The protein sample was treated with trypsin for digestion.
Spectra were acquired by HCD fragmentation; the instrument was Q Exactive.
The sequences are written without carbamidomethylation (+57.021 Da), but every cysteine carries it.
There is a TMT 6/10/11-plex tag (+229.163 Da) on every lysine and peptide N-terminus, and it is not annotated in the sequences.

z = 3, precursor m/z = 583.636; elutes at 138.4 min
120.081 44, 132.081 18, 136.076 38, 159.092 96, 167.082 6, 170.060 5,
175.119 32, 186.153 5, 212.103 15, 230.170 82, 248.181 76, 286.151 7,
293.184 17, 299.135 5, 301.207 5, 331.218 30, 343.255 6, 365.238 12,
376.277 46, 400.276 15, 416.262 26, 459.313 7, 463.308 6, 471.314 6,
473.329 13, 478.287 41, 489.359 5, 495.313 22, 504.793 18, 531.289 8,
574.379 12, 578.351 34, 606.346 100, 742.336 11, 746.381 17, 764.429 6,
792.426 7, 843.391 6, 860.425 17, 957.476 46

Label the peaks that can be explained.
175.119 y1
416.262 y3
531.289 y4
746.381 y6
860.425 y7
957.476 y8
331.218 b1
478.287 b2
606.346 b3
792.426 b4
286.151 y2-NH3
843.391 y7-NH3
578.351 a3
764.429 a4
212.103 int. PN
299.135 int. PNS
120.081 F immonium
159.092 W immonium
230.170 tag ion

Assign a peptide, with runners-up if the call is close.
TFQWPNSQDIQR
Confidence in the match: 99%
Alternative assignments: -

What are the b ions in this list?
b1, b2, b3 and b4.

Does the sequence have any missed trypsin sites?
There are none.

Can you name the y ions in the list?
y1, y3, y4, y6, y7 and y8.